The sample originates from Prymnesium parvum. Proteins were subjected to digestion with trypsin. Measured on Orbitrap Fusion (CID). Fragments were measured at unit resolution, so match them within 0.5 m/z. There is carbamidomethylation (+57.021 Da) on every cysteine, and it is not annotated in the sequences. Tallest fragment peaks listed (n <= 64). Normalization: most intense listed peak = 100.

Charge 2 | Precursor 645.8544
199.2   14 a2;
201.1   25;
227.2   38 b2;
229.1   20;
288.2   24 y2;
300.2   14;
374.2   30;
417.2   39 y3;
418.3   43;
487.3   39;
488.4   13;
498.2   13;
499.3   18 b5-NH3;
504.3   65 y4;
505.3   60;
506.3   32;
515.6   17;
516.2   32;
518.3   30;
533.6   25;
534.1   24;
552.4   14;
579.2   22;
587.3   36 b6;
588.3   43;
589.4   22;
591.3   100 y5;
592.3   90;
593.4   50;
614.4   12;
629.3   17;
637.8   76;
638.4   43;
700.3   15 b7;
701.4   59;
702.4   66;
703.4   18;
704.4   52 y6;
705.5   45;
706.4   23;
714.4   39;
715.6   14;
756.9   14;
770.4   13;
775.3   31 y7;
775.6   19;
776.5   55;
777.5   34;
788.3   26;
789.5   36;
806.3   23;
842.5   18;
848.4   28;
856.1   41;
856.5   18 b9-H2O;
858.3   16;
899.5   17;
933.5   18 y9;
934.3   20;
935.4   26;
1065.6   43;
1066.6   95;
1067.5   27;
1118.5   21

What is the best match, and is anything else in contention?
* IIMSAALSSELR, very strong

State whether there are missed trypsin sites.
Missed sites: 0.

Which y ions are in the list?
y2, y3, y4, y5, y6, y7 and y9.

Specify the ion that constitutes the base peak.
The peak at m/z 591.3 is the ion y5, which here means the last 5 residues (SSELR), charge 1+.

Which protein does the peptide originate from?
KOW domain-containing protein (AB1Y20_018822, A0AB34JSG5), residues 28 to 39.